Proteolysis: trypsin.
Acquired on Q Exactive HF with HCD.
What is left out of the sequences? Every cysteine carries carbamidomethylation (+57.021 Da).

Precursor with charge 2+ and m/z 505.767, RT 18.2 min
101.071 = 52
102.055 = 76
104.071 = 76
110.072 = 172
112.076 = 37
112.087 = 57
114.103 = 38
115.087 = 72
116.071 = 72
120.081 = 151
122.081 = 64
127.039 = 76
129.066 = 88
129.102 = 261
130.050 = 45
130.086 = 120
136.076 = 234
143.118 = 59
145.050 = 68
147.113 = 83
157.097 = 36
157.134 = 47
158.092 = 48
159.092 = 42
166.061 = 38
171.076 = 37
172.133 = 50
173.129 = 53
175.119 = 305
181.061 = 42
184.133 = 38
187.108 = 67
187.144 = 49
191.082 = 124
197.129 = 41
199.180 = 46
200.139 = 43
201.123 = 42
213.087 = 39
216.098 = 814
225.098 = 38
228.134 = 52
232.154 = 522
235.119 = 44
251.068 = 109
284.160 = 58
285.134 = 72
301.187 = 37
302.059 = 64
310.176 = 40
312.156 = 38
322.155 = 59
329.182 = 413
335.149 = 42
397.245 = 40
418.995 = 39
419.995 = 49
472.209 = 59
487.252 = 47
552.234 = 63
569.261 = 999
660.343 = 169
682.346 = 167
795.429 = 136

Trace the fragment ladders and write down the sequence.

With m/z 505.767 and charge 2+, the precursor has a neutral mass of 1009.519 Da.

Stepping through the y ions from the C-terminus, beginning from water plus a proton (19.018):
y1 175.119: +156.101 = R
y2 335.149: +160.030 = C(+57.02)
y3 472.209: +137.060 = H
y4 569.261: +97.052 = P
y5 682.346: +113.085 = L/I
y6 795.429: +113.083 = L/I
From the final y ion to the whole peptide (MH+): 215.10 = a mass that would fit N + T, or Q + S

Starting from a proton (1.007), the b series reads from the N-terminus:
b2 216.098: +215.091 = a mass that would fit N + T, or Q + S
b3 329.182: +113.084 = L/I

Reading, N- to C-terminus: (215.091 Da)LLPHCR (unresolved stretches are given as masses). Read L as L or I.

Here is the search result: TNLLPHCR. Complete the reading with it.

215.091 = TN (calculated 215.091)
The whole peptide comes to 1009.513 Da, against 1009.519 measured.

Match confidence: very strong
Explained peaks:
mz,ion
569.261,y4+
216.098,b2+
329.182,b3+
175.119,y1+
110.072,imm H
682.346,y5+
795.429,y6+
285.134,y4++
552.234,y4-NH3+
472.209,y3+
112.087,imm R-NH3
228.134,internal NL
158.092,y1-NH3+
235.119,internal PH
200.139,internal NL-CO
335.149,y2+
312.156,b3-NH3+
301.187,a3+